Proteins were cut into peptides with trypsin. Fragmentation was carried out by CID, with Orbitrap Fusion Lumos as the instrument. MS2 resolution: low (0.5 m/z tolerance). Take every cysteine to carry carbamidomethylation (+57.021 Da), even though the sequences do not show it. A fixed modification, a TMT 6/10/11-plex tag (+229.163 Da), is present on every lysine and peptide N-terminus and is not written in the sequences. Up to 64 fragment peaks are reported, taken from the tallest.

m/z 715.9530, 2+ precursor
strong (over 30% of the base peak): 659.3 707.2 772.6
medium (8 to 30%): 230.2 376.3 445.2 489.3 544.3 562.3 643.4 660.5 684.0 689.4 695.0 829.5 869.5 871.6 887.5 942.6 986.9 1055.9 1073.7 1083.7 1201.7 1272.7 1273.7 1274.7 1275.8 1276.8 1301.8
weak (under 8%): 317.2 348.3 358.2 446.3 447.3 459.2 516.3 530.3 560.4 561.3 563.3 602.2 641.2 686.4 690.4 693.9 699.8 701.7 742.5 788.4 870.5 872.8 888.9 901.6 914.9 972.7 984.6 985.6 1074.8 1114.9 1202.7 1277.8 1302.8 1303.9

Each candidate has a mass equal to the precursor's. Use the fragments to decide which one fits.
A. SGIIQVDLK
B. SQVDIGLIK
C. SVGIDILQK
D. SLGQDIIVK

It's B: SQVDIGLIK. Matched b and y ion counts: 6 for A, 14 for B, 5 for C and 5 for D.

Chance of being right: 0.99
Identified fragments:
* 376.3 = y1
* 489.3 = y2
* 772.6 = y5
* 887.5 = y6
* 317.2 = b1
* 445.2 = b2
* 544.3 = b3
* 829.5 = b6
* 942.6 = b7
* 358.2 = y1-H2O
* 869.5 = y6-H2O
* 516.3 = a3
* 659.3 = b4 or y4
* 707.2 = p-H2O++
* 446.3 = b2 isotope